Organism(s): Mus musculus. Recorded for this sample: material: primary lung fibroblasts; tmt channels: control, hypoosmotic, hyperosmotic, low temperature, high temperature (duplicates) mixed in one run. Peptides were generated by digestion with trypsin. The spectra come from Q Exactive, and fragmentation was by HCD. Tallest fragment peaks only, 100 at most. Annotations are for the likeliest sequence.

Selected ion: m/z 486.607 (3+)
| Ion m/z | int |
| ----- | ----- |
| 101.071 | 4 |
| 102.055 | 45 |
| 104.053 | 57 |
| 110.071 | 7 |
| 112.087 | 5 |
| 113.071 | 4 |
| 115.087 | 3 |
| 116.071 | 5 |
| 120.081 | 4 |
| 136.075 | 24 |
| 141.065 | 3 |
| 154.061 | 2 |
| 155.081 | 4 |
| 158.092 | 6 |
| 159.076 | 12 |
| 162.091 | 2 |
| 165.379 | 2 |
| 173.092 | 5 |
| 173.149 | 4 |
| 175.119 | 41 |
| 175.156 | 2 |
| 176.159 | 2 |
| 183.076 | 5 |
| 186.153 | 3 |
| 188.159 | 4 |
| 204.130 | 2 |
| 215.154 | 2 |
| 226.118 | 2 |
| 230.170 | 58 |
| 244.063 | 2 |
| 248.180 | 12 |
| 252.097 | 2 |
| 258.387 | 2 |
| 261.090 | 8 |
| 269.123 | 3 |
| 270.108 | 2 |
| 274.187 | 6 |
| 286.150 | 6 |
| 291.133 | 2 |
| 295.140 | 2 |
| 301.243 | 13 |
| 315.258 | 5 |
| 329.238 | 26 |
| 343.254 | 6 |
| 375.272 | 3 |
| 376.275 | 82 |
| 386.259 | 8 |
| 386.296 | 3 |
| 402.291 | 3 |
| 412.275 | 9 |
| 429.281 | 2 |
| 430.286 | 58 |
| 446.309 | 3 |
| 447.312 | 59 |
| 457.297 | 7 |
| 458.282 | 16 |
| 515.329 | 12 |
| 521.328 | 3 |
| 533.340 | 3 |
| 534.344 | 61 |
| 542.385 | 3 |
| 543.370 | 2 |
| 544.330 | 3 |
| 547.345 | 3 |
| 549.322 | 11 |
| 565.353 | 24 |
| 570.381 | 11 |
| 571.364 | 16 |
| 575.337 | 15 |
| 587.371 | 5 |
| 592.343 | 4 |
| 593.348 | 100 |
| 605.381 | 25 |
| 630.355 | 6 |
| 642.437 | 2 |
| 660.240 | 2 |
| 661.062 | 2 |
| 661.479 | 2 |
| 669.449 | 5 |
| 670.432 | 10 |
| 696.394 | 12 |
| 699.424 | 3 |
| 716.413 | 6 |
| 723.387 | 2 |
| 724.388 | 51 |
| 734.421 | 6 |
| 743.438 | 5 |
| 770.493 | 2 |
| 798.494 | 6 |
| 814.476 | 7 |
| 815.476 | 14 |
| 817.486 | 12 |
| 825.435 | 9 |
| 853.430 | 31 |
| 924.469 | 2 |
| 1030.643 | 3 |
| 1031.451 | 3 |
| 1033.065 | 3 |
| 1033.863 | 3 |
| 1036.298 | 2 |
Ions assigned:
376.275,y1 +K(+229.16)
447.312,y2 +A
534.344,y3 +S
605.381,y4 +A
734.421,y5 +E
329.238,b1 +(+229.16)-V
430.286,b2 +T
593.348,b3 +Y
724.388,b4 +M
853.430,b5 +E
924.469,b6 +A
587.371,y4-18
716.413,y5-18
412.275,b2-18
575.337,b3-18
301.243,a1
402.291,a2
565.353,a3
696.394,a4
825.435,a5
141.065,internal-AS-18
159.076,internal-AS
261.090,internal-ME
102.055,immonium E
104.053,immonium M
136.075,immonium Y
230.170,intact tag
Peptide call: (+229.16)-VTYMEASAK(+229.16)
Confidence in the match: 0.99
Elemental formula: C59[13C]8H110N12[15N]2O19S
Cleavages seen: 8 of 8
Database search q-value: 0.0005
Order taken from the database: none